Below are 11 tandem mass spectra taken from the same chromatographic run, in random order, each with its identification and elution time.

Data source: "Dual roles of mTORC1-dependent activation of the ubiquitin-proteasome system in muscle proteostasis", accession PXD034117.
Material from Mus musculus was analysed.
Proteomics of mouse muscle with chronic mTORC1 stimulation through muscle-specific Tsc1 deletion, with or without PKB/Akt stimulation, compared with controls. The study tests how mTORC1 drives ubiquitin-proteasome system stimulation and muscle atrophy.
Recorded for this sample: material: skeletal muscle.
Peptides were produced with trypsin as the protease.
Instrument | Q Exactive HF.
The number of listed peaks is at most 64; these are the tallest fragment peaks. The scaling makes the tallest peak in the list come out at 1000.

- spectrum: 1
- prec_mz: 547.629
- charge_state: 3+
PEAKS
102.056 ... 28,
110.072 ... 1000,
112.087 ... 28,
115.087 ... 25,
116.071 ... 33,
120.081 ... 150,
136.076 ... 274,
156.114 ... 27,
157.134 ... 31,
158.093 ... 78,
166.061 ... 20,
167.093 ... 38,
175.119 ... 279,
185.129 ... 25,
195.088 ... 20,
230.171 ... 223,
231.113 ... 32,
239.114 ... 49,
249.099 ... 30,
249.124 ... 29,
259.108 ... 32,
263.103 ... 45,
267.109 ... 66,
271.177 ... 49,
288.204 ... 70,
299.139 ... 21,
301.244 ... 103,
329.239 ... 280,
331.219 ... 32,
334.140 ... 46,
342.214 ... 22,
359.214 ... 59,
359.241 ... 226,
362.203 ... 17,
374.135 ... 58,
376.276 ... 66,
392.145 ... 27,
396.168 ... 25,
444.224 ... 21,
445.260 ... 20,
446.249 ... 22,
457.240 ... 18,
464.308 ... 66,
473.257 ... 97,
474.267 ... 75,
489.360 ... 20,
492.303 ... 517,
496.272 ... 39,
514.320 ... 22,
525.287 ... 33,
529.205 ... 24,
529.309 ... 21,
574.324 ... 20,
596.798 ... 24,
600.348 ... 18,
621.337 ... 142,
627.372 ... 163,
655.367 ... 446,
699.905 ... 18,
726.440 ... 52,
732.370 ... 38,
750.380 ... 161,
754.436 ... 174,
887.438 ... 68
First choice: (tmt)-VYYVHEFDALR (99%)
Peak annotations: 102.06: E immonium, 110.07: H immonium, 112.09: R-NH3 immonium, 120.08: F immonium, 136.08: Y immonium, 157.13: int(AL-CO), 158.09: y1-NH3, 175.12: y1, 185.13: int(AL), 230.17: tag ion, 239.11: int(HE-CO), 249.10: int(HE-H2O), 263.10: int(FD), 267.11: int(HE), 271.18: y2-NH3, 288.20: y2, 301.24: a1, 329.24: b1, 334.14: int(FDA), 342.21: y3-NH3, 359.24: y3, 374.14: int(EFD-H2O), 392.15: int(EFD), 444.22: y7^2, 446.25: b5^2, 457.24: y4-NH3, 464.31: a2, 474.27: y4, 492.30: b2, 529.21: int(HEFD), 621.34: y5, 627.37: a3, 655.37: b3, 726.44: a4, 732.37: y6-H2O, 750.38: y6, 754.44: b4, 887.44: y7
tR = 60.3 min

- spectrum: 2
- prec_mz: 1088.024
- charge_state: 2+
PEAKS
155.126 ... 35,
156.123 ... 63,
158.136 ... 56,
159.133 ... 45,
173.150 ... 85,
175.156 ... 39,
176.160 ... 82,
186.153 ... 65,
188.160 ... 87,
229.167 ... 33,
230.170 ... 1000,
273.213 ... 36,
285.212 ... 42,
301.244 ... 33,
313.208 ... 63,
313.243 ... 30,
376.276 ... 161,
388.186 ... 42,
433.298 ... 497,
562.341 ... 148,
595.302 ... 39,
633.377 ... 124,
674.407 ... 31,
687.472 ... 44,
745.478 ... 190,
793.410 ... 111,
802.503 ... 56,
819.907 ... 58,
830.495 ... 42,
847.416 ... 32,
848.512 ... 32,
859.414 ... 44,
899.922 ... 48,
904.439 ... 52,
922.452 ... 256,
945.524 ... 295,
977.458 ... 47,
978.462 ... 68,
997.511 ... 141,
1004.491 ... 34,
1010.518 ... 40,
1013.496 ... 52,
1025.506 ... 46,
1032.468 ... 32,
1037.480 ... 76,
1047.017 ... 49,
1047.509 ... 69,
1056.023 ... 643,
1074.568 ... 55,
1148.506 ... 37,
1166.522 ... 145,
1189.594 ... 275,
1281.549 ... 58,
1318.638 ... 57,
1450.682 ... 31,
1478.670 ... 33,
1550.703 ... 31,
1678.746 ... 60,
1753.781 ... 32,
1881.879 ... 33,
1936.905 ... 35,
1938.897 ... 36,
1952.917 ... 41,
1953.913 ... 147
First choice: (tmt)-M(ox)C(cam)K(tmt)DEDEC(cam)AEGK(tmt) (99%)
Peak annotations: 230.17: tag ion, 376.28: y1, 433.30: y2, 562.34: y3, 633.38: y4, 793.41: y5, 819.91: y10^2, 830.50: b3-CH4SO, 899.92: y11^2, 904.44: y6-H2O, 922.45: y6, 945.52: b4-CH4SO, 1037.48: y7, 1056.02: precursor-CH4SO^2, 1074.57: b5-CH4SO, 1148.51: y8-H2O, 1166.52: y8, 1189.59: b6-CH4SO, 1281.55: y9, 1318.64: b7-CH4SO, 1478.67: b8-CH4SO, 1678.75: b10-CH4SO
tR = 24.2 min

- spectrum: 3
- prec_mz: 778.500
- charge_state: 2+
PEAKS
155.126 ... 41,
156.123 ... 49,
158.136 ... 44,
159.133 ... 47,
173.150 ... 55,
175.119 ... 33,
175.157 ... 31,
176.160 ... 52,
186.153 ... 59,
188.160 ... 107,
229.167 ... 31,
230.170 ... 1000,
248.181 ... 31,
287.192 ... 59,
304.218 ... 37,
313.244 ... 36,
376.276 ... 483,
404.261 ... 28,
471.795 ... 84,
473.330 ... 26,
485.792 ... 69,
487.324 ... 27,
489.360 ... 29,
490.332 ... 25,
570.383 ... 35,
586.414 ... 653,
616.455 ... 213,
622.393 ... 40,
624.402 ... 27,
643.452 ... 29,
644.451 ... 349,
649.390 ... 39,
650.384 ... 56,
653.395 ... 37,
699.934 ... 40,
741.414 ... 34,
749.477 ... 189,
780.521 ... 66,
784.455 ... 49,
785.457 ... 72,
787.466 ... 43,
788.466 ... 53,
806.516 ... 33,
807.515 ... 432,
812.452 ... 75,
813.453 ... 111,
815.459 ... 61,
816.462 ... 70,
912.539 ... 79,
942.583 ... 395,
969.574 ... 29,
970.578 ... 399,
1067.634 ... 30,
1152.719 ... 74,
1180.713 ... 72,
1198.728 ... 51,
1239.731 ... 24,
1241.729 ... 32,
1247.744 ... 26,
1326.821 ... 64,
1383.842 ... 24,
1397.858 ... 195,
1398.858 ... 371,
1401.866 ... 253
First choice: (tmt)-GK(tmt)YYPLK(tmt) (99%)
Peak annotations: 230.17: tag ion, 287.19: b1, 376.28: y1, 485.79: b4^2, 489.36: y2, 586.41: y3, 616.46: a2, 644.45: b2, 749.48: y4, 807.52: b3, 912.54: y5, 942.58: a4, 970.58: b4, 1067.63: b5, 1152.72: a6, 1180.71: b6
tR = 36.6 min

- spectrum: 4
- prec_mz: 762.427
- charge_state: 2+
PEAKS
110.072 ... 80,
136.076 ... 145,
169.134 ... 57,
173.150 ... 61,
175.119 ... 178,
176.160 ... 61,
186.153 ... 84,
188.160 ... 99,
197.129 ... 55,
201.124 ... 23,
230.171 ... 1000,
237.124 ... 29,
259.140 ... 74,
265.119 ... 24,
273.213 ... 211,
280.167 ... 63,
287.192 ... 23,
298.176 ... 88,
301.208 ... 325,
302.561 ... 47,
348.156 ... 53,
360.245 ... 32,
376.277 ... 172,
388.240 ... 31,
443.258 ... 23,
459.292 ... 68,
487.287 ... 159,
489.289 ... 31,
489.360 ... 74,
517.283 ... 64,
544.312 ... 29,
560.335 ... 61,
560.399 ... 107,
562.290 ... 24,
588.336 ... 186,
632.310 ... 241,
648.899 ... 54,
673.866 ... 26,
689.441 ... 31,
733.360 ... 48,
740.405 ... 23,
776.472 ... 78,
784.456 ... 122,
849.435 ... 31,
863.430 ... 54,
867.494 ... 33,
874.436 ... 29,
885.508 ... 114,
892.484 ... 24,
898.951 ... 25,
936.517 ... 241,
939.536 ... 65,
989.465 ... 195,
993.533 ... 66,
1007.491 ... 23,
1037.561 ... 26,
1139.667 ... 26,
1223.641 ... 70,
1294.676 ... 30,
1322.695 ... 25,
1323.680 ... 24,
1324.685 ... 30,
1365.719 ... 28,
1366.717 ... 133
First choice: (tmt)-AWTPVTYTVTR (99%)
Peak annotations: 136.08: Y immonium, 175.12: y1, 230.17: tag ion, 259.14: y2-NH3, 273.21: a1, 280.17: int(TPV-H2O), 298.18: int(TPV), 301.21: b1, 459.29: a2, 487.29: b2, 560.34: a3, 562.29: int(PVTYT), 588.34: b3, 784.46: b5, 867.49: b6-H2O, 885.51: b6, 936.52: y8, 1037.56: y9, 1223.64: y10
tR = 50.8 min

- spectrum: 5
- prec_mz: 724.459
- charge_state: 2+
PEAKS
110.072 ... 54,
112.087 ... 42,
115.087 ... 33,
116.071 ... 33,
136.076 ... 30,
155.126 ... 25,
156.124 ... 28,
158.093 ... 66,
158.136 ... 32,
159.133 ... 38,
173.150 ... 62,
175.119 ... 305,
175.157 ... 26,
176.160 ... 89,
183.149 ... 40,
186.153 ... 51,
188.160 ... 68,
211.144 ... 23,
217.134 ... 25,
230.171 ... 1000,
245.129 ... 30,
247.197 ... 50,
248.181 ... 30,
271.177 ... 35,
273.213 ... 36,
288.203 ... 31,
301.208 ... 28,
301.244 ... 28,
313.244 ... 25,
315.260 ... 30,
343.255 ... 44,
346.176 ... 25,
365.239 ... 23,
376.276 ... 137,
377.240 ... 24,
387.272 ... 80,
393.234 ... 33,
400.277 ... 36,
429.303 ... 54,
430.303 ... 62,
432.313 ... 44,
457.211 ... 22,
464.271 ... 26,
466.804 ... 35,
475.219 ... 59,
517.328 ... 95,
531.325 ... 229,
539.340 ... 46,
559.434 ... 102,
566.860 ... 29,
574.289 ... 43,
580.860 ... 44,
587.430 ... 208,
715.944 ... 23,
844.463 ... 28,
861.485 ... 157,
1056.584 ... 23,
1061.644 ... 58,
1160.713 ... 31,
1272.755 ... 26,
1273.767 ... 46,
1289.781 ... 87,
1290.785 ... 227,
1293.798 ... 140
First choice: (tmt)-K(tmt)PFTEVIR (99%)
Peak annotations: 112.09: R-NH3 immonium, 158.09: y1-NH3, 175.12: y1, 230.17: tag ion, 271.18: y2-NH3, 288.20: y2, 346.18: int(PFT), 387.27: y3, 466.80: b4^2, 475.22: int(PFTE), 531.33: b5^2, 559.43: a1, 574.29: int(PFTEV), 580.86: b6^2, 587.43: b1, 715.94: precursor-NH3^2, 844.46: y7-NH3, 861.49: y7, 1061.64: b5, 1160.71: b6
tR = 40.3 min

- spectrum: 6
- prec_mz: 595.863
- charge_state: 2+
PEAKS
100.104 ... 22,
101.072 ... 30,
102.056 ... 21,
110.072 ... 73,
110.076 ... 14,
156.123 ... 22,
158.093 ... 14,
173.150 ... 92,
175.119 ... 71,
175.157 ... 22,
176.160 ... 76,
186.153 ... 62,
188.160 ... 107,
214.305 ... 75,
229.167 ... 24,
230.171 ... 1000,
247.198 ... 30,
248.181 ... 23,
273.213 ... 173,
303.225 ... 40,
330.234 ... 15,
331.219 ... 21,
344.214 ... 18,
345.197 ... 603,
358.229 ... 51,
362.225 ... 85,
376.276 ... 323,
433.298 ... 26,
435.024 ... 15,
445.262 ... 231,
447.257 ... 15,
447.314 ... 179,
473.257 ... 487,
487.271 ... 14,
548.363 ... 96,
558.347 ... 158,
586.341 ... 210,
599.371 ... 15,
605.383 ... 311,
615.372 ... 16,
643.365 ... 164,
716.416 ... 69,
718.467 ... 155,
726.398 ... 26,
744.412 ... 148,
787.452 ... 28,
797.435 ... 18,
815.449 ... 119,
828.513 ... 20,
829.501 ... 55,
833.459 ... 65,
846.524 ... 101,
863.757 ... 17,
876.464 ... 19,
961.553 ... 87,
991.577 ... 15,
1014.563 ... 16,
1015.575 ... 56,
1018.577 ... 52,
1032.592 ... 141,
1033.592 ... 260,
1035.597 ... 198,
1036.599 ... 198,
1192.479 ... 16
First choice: (tmt)-DQLGTAK(tmt) (99%)
Peak annotations: 101.07: Q immonium, 230.17: tag ion, 345.20: b1, 376.28: y1, 445.26: a2, 447.31: y2, 473.26: b2, 548.36: y3, 558.35: a3, 586.34: b3, 605.38: y4, 615.37: a4, 643.37: b4, 716.42: a5, 718.47: y5, 726.40: b5-H2O, 744.41: b5, 787.45: a6, 797.44: b6-H2O, 815.45: b6, 828.51: y6-H2O, 829.50: y6-NH3, 846.52: y6
tR = 30.1 min

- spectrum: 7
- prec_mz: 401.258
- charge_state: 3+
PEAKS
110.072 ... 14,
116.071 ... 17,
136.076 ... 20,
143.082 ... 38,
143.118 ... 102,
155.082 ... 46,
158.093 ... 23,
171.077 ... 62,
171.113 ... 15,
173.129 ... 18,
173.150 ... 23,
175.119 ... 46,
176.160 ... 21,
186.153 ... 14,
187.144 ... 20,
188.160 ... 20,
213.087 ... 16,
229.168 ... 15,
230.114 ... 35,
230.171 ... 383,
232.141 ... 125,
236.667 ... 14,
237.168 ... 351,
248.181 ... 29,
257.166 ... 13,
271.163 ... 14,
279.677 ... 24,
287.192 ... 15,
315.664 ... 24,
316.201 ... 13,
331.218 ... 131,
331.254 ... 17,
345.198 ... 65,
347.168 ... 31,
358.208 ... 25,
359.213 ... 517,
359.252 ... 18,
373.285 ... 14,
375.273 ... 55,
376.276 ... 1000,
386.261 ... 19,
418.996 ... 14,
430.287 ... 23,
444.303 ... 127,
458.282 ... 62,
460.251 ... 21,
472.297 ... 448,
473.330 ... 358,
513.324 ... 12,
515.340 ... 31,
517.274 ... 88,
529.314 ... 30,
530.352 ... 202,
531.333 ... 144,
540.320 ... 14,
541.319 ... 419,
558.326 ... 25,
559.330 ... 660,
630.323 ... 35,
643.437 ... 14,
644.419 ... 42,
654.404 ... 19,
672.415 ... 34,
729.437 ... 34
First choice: (tmt)-ELSLGPK(tmt) (99%)
Peak annotations: 143.12: int(LG-CO), 155.08: int(GP), 171.11: int(LG), 230.17: tag ion, 237.17: y2^2, 257.17: y3-NH3^2, 331.22: a1, 359.21: b1, 359.25: y1-NH3, 376.28: y1, 444.30: a2, 472.30: b2, 473.33: y2, 513.32: y3-NH3, 530.35: y3, 531.33: a3, 541.32: b3-H2O, 559.33: b3, 643.44: y4, 644.42: a4, 654.40: b4-H2O, 672.42: b4, 729.44: b5
tR = 46.8 min

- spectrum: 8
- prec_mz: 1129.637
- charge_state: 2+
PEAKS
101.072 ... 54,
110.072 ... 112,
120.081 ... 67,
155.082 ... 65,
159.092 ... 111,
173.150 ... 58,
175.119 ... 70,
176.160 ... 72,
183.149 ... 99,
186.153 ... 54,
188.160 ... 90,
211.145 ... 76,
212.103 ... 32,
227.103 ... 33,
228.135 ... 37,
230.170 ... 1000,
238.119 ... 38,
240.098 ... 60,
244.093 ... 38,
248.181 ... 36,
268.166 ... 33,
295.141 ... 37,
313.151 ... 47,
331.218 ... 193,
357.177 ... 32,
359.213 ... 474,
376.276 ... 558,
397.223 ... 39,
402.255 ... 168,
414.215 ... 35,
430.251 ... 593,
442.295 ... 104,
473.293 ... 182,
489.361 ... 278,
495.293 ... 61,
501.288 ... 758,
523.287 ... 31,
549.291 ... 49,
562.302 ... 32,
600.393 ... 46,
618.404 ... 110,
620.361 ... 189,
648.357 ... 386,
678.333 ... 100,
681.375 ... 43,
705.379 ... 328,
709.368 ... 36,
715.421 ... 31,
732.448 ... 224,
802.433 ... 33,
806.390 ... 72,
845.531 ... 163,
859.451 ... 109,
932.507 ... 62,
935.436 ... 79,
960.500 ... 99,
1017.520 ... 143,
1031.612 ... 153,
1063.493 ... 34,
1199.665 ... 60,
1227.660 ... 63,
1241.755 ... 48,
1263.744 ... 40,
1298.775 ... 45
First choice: (tmt)-EAAFGPGTGPIWLNEIK(tmt) (99%)
Peak annotations: 120.08: F immonium, 155.08: int(GP), 159.09: W immonium, 183.15: int(PI-CO), 211.15: int(PI), 212.10: int(GPG), 228.14: int(LN), 230.17: tag ion, 244.09: int(NE), 268.17: int(GPI), 313.15: int(GPGT), 331.22: a1, 357.18: int(LNE), 359.21: b1, 376.28: y1, 397.22: int(PIW), 402.26: a2, 414.22: int(WLN), 430.25: b2, 473.29: a3, 489.36: y2, 501.29: b3, 523.29: int(PGTGPI), 600.39: y3-H2O, 618.40: y3, 620.36: a4, 648.36: b4, 705.38: b5, 715.42: y4-NH3, 732.45: y4, 802.43: b6, 845.53: y5, 859.45: b7, 932.51: a8, 960.50: b8, 1017.52: b9, 1031.61: y6, 1199.67: a11, 1227.66: b11, 1241.76: y8, 1298.78: y9
tR = 86.8 min

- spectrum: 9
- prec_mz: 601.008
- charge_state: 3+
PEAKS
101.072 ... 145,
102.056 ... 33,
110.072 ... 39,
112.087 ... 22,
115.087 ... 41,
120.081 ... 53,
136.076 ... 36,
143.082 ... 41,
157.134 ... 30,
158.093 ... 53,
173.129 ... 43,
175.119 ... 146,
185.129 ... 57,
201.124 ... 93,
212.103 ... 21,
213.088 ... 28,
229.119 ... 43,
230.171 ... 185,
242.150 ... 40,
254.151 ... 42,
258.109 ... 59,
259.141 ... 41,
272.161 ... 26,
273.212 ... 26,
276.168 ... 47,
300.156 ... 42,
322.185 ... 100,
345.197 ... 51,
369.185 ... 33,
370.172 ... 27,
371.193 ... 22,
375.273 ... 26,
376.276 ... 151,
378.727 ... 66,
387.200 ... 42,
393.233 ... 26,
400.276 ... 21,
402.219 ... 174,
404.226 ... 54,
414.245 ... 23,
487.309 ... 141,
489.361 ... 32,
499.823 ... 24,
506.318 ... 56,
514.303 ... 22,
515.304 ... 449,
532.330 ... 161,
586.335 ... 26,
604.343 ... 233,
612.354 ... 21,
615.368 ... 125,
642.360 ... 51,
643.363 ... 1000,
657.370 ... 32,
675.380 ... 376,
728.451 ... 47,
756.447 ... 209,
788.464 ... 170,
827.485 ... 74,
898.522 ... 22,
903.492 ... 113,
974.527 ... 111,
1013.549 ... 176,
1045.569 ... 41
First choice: (tmt)-DGLQLAADIASLQTR (99%)
Peak annotations: 101.07: Q immonium, 112.09: R-NH3 immonium, 115.09: int(AA-CO), 143.08: int(AA), 157.13: int(LA-CO), 158.09: y1-NH3, 173.13: int(SL-CO), 175.12: y1, 185.13: int(LA), 201.12: int(SL), 229.12: int(DI), 230.17: tag ion, 242.15: int(LQ), 254.15: int(IAS-H2O), 258.11: int(AAD), 259.14: y2-NH3, 272.16: int(IAS), 276.17: y2, 300.16: int(ADI), 345.20: b1, 371.19: int(LAAD), 387.20: y3-NH3, 402.22: b2, 404.23: y3, 487.31: a3, 515.30: b3, 586.34: y5-H2O, 604.34: y5, 615.37: a4, 643.36: b4, 657.37: y6-H2O, 675.38: y6, 728.45: a5, 756.45: b5, 788.46: y7, 827.49: b6, 898.52: b7, 903.49: y8, 974.53: y9, 1013.55: b8, 1045.57: y10
tR = 79.5 min

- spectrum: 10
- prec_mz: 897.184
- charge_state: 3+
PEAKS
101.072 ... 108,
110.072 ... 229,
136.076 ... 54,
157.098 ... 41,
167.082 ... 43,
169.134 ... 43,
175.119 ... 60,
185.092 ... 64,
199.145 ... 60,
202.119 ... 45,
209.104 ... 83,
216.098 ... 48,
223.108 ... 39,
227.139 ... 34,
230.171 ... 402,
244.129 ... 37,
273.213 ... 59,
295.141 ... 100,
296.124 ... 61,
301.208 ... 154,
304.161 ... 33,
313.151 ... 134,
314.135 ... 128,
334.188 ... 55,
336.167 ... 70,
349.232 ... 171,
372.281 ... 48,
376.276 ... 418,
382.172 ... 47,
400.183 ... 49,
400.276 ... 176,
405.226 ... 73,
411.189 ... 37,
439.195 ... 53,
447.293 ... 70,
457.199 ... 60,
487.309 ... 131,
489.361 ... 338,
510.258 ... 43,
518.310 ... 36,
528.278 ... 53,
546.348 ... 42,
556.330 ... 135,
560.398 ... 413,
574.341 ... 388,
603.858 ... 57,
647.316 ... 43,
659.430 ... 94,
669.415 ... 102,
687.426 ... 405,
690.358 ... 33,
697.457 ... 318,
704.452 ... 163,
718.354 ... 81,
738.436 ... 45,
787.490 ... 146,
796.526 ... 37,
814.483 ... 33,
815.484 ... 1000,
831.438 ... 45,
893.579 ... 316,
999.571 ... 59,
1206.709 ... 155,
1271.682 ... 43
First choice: (tmt)-AVSSLQPSQSGVLPTDPVHAIK(tmt) (99%)
Peak annotations: 101.07: Q immonium, 110.07: H immonium, 157.10: int(GV), 167.08: int(PS-H2O), 185.09: int(PS), 209.10: int(HA), 216.10: int(SQ), 230.17: tag ion, 244.13: int(SGV), 273.21: a1, 295.14: int(QPS-H2O), 296.12: int(PTD-H2O), 301.21: b1, 313.15: int(QPS), 314.14: int(PTD), 334.19: int(PVH), 349.23: y4^2, 372.28: a2, 376.28: y1, 400.18: int(PSQS), 400.28: b2, 405.23: int(PVHA), 411.19: int(PTDP), 447.29: y6^2, 487.31: b3, 489.36: y2, 510.26: int(PTDPV), 518.31: int(PVHAI), 546.35: a4, 556.33: b4-H2O, 560.40: y3, 574.34: b4, 603.86: y9^2, 647.32: int(PTDPVH), 659.43: a5, 669.42: b5-H2O, 687.43: b5, 697.46: y4, 787.49: a6, 796.53: y5, 815.48: b6, 893.58: y6, 999.57: b8, 1206.71: y9, 1271.68: b11
tR = 61.8 min

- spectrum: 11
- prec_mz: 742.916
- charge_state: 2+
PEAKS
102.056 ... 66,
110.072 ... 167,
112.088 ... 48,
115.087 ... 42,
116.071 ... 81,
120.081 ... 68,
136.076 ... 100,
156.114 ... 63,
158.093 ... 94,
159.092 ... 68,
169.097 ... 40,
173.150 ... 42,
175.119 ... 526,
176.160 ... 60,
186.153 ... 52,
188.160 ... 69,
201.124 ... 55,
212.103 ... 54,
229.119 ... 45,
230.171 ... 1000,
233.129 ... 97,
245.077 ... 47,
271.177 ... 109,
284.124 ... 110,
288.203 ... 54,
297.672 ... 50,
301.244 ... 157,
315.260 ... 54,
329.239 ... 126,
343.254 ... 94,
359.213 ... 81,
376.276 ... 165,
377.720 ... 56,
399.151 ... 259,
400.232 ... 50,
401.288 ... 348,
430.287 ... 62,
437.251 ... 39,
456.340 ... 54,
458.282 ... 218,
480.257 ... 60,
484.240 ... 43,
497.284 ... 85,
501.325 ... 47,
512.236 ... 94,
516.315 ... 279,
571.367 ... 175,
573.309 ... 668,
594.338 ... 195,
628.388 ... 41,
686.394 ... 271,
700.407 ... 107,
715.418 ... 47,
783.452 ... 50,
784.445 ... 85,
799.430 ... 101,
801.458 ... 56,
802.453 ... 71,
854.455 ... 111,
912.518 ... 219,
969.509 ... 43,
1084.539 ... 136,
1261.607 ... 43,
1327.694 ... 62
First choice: (tmt)-VEDLPADDILR (99%)
Peak annotations: 102.06: E immonium, 112.09: R-NH3 immonium, 158.09: y1-NH3, 169.10: int(PA), 175.12: y1, 201.12: int(DL-CO), 229.12: int(DL), 230.17: tag ion, 245.08: int(ED), 271.18: y2-NH3, 284.12: int(PAD), 288.20: y2, 301.24: a1, 329.24: b1, 399.15: int(PADD), 401.29: y3, 430.29: a2, 458.28: b2, 512.24: int(PADDI), 516.32: y4, 573.31: b3, 686.39: b4, 783.45: b5, 799.43: y7, 912.52: y8, 969.51: b7, 1084.54: b8
Probable second peptide in the scan: (tmt)-ILDETEDTDLPYPPPQR [z=3] - 400.23: y3, 456.34: b2, 497.28: y4, 571.37: b3, 594.34: y5, 700.41: b4, 801.46: b5, 854.46: y7, 1261.61: b9
tR = 62.0 min